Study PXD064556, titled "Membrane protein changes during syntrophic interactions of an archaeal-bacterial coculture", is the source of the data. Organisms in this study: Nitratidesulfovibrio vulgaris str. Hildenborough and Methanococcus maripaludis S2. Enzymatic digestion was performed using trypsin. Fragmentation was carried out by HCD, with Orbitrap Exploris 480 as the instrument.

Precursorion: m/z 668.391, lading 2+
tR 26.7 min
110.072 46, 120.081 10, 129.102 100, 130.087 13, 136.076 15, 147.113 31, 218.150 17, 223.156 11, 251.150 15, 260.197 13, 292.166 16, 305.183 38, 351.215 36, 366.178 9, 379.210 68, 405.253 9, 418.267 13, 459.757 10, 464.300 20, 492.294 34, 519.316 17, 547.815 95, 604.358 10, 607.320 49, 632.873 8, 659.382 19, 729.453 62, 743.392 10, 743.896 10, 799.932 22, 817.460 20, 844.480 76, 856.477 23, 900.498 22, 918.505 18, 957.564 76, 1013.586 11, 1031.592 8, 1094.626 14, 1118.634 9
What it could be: {"AGLHIDPITISAK": "75%", "AGLHIDPLTISAK": "25%"}
Assignments (first sequence): 110.07 (immonium H); 129.10 (y1-H2O); 130.09 (y1-NH3); 147.11 (y1); 218.15 (y2); 223.16 (internal LH-CO); 251.15 (internal LH); 305.18 (y3); 351.22 (a4); 366.18 (internal HID); 379.21 (b4); 418.27 (y4); 459.76 (b9++); 464.30 (a5); 492.29 (b5); 519.32 (y5); 547.82 (y10++); 604.36 (y11++); 607.32 (b6); 632.87 (y12++); 659.38 (prec-H2O++); 729.45 (y7); 817.46 (b8); 844.48 (y8); 900.50 (b9-H2O); 918.51 (b9); 957.56 (y9); 1013.59 (b10-H2O); 1031.59 (b10); 1094.63 (y10)